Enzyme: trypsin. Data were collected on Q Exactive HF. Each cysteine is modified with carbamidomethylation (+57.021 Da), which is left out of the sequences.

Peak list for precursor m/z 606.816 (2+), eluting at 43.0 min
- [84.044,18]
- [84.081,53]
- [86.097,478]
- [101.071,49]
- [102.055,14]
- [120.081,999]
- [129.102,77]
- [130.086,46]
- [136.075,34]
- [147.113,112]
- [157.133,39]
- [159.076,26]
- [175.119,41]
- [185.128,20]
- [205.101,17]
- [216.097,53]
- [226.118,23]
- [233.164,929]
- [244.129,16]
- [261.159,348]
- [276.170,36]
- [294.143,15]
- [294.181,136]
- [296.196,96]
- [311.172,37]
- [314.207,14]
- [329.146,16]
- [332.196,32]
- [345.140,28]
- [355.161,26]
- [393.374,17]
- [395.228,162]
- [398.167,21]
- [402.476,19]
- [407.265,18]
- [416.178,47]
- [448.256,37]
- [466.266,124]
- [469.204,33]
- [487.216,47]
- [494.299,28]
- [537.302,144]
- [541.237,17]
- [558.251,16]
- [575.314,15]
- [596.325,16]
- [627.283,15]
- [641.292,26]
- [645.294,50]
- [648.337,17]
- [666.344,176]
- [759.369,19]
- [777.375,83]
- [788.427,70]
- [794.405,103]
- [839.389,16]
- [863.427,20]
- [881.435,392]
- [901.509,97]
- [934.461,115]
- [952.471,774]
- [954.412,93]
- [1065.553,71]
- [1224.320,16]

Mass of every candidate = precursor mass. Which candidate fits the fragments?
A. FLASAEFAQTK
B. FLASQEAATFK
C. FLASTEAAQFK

Final answer: B, FLASQEAATFK.

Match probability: 0.99
Annotation:
- 147.113: y1
- 294.181: y2
- 395.228: y3
- 466.266: y4
- 537.302: y5
- 666.344: y6
- 794.405: y7
- 881.435: y8
- 952.471: y9
- 1065.553: y10
- 261.159: b2
- 332.196: b3
- 129.102: y1-H2O
- 130.086: y1-NH3
- 276.170: y2-H2O
- 448.256: y4-H2O
- 648.337: y6-H2O
- 777.375: y7-NH3
- 863.427: y8-H2O
- 934.461: y9-H2O
- 233.164: a2
- 157.133: int(LA-CO)
- 159.076: int(AS)
- 185.128: int(LA)
- 216.097: int(SQ)
- 226.118: int(AAT-H2O)
- 244.129: int(AAT)
- 329.146: int(QEA)
- 345.140: int(SQE)
- 416.178: int(ASQE)
- 84.044: imm(E-H2O)
- 84.081: imm(K-NH3)
- 86.097: imm(L/I)
- 101.071: imm(Q)
- 102.055: imm(E)
- 120.081: imm(F)
Likely interfering peptide: NPVINVAVTER (2+, m/z 606.34): y1 175.119, b3 311.172, y5 575.314, y7 788.427, y8 901.509